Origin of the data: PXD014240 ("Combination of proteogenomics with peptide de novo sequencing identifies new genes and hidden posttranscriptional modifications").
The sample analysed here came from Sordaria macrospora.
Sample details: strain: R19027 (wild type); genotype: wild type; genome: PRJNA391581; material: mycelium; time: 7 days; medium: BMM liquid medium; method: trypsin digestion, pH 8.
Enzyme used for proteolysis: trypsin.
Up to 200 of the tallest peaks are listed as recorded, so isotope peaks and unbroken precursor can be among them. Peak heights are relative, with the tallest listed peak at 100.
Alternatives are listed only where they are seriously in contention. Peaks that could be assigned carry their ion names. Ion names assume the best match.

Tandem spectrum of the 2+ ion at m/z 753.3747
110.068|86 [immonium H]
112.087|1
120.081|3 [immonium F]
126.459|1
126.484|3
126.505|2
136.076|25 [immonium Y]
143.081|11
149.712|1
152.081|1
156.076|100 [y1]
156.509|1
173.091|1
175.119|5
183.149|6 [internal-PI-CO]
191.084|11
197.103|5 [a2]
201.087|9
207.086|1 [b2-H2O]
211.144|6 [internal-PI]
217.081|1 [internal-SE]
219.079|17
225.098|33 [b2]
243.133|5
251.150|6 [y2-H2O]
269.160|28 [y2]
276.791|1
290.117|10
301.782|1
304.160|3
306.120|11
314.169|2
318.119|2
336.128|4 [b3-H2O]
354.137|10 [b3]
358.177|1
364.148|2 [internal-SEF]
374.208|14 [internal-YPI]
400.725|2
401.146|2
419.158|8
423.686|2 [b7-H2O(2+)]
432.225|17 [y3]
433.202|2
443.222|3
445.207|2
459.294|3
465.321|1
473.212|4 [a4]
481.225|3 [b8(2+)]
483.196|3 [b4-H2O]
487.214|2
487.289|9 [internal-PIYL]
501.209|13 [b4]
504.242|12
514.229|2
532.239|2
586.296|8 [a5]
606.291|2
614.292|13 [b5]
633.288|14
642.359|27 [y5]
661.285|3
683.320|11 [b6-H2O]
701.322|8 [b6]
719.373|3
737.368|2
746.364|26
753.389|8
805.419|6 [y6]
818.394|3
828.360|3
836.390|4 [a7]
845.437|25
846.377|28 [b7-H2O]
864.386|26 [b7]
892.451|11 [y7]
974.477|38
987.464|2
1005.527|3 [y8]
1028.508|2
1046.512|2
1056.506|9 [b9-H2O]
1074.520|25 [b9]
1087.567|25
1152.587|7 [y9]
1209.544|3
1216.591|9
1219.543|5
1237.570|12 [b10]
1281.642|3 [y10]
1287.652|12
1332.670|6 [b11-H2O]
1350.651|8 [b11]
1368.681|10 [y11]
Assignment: HSEFISYPIYLH
Estimated confidence: confident
Could also be: none found
Modifications: none | Intensity explained: 65% | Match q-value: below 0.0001 | From protein: Histidine kinase/HSP90-like ATPase domain-containing protein (SMACR_04445, A0A8S8ZWW4) | Residues: 198-209 | Organism: Sordaria macrospora | Precursor neutral mass: 1504.735 Da | Stretches of unproven order: none